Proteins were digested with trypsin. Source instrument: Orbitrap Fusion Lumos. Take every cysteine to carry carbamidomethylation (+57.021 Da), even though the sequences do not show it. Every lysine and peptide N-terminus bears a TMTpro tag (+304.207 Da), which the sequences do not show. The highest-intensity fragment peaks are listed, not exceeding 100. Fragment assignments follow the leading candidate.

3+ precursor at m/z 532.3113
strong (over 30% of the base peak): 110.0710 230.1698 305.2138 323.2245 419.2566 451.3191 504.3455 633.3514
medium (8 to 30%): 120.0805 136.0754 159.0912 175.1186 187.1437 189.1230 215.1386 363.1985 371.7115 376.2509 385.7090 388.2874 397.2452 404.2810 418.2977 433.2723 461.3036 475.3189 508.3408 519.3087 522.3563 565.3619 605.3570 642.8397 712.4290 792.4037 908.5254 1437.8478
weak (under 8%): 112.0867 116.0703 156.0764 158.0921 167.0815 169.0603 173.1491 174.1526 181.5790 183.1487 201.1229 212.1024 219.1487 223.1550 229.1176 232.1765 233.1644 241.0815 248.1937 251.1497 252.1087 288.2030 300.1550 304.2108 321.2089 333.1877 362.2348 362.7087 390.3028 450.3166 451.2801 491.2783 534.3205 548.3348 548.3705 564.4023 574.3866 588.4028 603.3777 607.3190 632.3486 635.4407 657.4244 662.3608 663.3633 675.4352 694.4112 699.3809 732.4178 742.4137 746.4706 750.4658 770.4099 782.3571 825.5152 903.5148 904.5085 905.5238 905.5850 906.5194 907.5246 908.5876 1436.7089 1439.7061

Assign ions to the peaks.
110.07 -> Imm-H, 633.35 -> b3, 451.32 -> y1, 305.21 -> intact tag, 712.43 -> y3, 519.31 -> b2, 565.36 -> y2, 120.08 -> Imm-F, 385.71 -> b4²⁺, 404.28 -> b1, 605.36 -> a3, 770.41 -> b4, 742.41 -> a4, 548.33 -> y2-NH3, 825.52 -> y4

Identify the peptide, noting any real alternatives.
VDNHLFNK [very strong]

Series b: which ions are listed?
b1, b2, b3 and b4.